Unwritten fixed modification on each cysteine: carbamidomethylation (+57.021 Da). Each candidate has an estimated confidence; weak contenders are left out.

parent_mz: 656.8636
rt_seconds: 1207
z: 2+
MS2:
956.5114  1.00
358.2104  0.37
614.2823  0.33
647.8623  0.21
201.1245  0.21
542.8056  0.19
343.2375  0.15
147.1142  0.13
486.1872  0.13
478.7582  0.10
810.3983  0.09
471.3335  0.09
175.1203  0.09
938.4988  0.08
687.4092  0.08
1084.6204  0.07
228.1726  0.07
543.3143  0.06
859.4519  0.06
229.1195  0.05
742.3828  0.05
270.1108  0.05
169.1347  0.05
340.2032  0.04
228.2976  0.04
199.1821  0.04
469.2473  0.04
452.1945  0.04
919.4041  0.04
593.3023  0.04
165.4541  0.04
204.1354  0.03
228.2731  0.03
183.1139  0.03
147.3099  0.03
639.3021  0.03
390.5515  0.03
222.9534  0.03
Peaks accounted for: 147.1142: y1, 343.2375: y3, 471.3335: y4, 687.4092: y6, 859.4519: y8, 956.5114: y9, 478.7582: y9++, 1084.6204: y10, 542.8056: y10++, 229.1195: b2, 228.1726: y2-H2O, 938.4988: y9-H2O, 201.1245: a2, 647.8623: parent-H2O++, 270.1108: PGD internal, 486.1872: PGDSE internal, 614.2823: PGDSEK internal
Putative peptide: EVKPGDSEKPVK
Conf.: 0.99
Mass error: +7.0 ppm | Protein's organism: Bombyx mori | Measured neutral mass: 1311.713 Da | Residues whose order the peaks leave open: E1-V2, G5-D6, S7-E8, P10-V11

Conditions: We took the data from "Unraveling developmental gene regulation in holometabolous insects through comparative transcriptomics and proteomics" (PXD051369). Species of origin: Bombyx mori. The sample: material: whole animal; time: egg, freshly laid (white); stage: egg. Enzyme used for proteolysis: trypsin. The mass spectrometer used was Orbitrap Exploris 480, with HCD as the fragmentation method.